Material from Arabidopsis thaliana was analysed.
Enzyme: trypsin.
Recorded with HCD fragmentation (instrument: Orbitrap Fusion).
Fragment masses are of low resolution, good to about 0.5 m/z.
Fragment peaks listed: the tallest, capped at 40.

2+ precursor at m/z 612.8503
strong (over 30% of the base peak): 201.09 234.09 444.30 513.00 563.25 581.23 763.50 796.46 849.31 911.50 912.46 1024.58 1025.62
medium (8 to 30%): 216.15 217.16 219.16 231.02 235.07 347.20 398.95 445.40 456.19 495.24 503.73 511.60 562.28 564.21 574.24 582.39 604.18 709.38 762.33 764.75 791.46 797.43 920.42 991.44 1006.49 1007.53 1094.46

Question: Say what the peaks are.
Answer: 201.09 [b2], 216.15 [y2-H2O], 234.09 [y2], 347.20 [y3], 398.95 [y7++], 444.30 [y4], 445.40 [y4 isotope], 456.19 [y8++], 513.00 [y9++], 562.28 [y10++], 581.23 [y5], 582.39 [y5 isotope], 709.38 [y6], 763.50 [b7-H2O], 796.46 [y7], 797.43 [y7 isotope], 911.50 [y8], 912.46 [y8 isotope], 991.44 [b9], 1006.49 [y9-H2O], 1007.53 [y9-NH3], 1024.58 [y9], 1025.62 [y9 isotope]

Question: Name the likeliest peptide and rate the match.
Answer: TVIDSKHPLSK
Match confidence: 99%

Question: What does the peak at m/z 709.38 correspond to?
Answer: m/z 709.38 is labelled y6, which refers to the last 6 residues (KHPLSK), charge 1+.